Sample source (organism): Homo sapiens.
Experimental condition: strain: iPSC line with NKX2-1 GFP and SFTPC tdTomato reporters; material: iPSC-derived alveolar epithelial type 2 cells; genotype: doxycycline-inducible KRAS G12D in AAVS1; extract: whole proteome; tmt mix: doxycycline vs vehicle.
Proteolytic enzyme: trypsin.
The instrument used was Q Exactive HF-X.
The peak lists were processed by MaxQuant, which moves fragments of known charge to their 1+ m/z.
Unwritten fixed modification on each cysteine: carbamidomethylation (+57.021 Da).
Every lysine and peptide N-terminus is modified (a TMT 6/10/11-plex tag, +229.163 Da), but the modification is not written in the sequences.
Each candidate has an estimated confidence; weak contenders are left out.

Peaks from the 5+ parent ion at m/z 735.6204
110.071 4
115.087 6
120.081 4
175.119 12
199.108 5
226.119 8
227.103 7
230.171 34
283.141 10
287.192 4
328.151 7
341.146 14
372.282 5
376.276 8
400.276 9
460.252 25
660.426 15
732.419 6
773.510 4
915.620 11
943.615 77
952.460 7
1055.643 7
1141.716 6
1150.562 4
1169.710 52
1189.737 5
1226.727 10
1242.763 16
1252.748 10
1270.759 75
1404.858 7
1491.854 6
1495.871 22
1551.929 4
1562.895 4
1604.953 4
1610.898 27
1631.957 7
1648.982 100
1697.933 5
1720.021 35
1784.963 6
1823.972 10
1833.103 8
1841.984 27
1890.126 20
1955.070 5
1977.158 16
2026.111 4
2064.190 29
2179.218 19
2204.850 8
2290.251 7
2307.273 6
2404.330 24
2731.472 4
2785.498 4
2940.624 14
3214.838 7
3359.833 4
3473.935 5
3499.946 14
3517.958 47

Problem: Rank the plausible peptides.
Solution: GIWKPETPQDSSGLAPFKTKEPSTR [99%]

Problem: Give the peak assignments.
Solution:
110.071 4 ?
115.087 6 ?
120.081 4 imm F
175.119 12 y1
199.108 5 int(TP)
226.119 8 int(PQ)
227.103 7 int(PE)
230.171 34 whole tag
283.141 10 ?
287.192 4 b1
328.151 7 int(PET)
341.146 14 int(PQD)
372.282 5 a2
376.276 8 ?
400.276 9 b2
460.252 25 y4
660.426 15 ?
732.419 6 ?
773.510 4 ?
915.620 11 a4
943.615 77 b4
952.460 7 ?
1055.643 7 ?
1141.716 6 a6
1150.562 4 ?
1169.710 52 b6
1189.737 5 int(PFKTKE)
1226.727 10 ?
1242.763 16 a7
1252.748 10 b7-H2O
1270.759 75 b7
1404.858 7 y8
1491.854 6 ?
1495.871 22 b9
1551.929 4 y9
1562.895 4 ?
1604.953 4 ?
1610.898 27 b10
1631.957 7 y10-NH3
1648.982 100 y10
1697.933 5 b11
1720.021 35 y11
1784.963 6 b12
1823.972 10 b13-H2O
1833.103 8 y12
1841.984 27 b13
1890.126 20 y13
1955.070 5 b14
1977.158 16 y14
2026.111 4 b15
2064.190 29 y15
2179.218 19 y16
2204.850 8 ?
2290.251 7 y17-NH3
2307.273 6 y17
2404.330 24 y18
2731.472 4 y21
2785.498 4 ?
2940.624 14 ?
3214.838 7 b21
3359.833 4 ?
3473.935 5 ?
3499.946 14 b24
3517.958 47 ?